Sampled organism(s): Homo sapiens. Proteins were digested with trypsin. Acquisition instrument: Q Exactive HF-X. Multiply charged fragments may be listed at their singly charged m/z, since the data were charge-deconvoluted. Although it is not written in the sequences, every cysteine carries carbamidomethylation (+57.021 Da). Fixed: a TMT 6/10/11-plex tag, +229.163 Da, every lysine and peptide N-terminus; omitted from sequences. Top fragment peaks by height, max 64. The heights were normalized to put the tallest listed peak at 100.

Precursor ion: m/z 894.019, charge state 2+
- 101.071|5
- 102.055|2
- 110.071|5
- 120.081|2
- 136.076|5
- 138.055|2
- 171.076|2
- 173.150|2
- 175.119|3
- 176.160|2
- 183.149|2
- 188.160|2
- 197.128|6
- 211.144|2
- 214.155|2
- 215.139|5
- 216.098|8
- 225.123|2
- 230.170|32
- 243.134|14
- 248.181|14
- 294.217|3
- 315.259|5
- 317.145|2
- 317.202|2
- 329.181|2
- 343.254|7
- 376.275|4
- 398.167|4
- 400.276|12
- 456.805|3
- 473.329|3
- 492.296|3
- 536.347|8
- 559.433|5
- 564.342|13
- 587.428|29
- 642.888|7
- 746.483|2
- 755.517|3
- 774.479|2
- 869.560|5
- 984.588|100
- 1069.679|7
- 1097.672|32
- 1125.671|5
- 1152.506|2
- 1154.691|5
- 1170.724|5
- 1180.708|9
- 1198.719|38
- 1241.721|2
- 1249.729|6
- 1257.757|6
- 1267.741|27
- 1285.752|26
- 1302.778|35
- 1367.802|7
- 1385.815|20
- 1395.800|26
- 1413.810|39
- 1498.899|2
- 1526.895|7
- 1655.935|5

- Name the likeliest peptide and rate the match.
  KPANDITSQLEI
Estimated probability: 0.99

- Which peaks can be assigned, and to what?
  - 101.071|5 imm Q
- 102.055|2 imm E
- 110.071|5 ?
- 120.081|2 ?
- 136.076|5 ?
- 138.055|2 ?
- 171.076|2 ?
- 173.150|2 ?
- 175.119|3 ?
- 176.160|2 ?
- 183.149|2 ?
- 188.160|2 ?
- 197.128|6 int. IT-H2O
- 211.144|2 ?
- 214.155|2 ?
- 215.139|5 int. IT
- 216.098|8 int. SQ
- 225.123|2 ?
- 230.170|32 intact tag
- 243.134|14 y2-H2O
- 248.181|14 ?
- 294.217|3 ?
- 315.259|5 ?
- 317.145|2 int. TSQ
- 317.202|2 ?
- 329.181|2 int. SQL
- 343.254|7 ?
- 376.275|4 ?
- 398.167|4 int. PAND
- 400.276|12 ?
- 456.805|3 ?
- 473.329|3 ?
- 492.296|3 ?
- 536.347|8 ?
- 559.433|5 a1
- 564.342|13 ?
- 587.428|29 b1
- 642.888|7 ?
- 746.483|2 ?
- 755.517|3 b3
- 774.479|2 ?
- 869.560|5 b4
- 984.588|100 b5
- 1069.679|7 a6
- 1097.672|32 b6
- 1125.671|5 ?
- 1152.506|2 ?
- 1154.691|5 ?
- 1170.724|5 a7
- 1180.708|9 b7-H2O
- 1198.719|38 b7
- 1241.721|2 ?
- 1249.729|6 ?
- 1257.757|6 a8
- 1267.741|27 b8-H2O
- 1285.752|26 b8
- 1302.778|35 ?
- 1367.802|7 ?
- 1385.815|20 a9
- 1395.800|26 b9-H2O
- 1413.810|39 b9
- 1498.899|2 a10
- 1526.895|7 b10
- 1655.935|5 b11

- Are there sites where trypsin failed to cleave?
  It has none.

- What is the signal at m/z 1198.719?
  m/z 1198.719 corresponds to b7, i.e. the first 7 residues (KPANDIT), charge 1+.

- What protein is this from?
  SERPINE1 mRNA-binding protein 1 (SERBP1, Q8NC51), residues 346 to 357; the same sequence is also encoded elsewhere (other genes: 1).

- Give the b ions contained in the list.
  b1, b3, b4, b5, b6, b7, b8, b9, b10 and b11.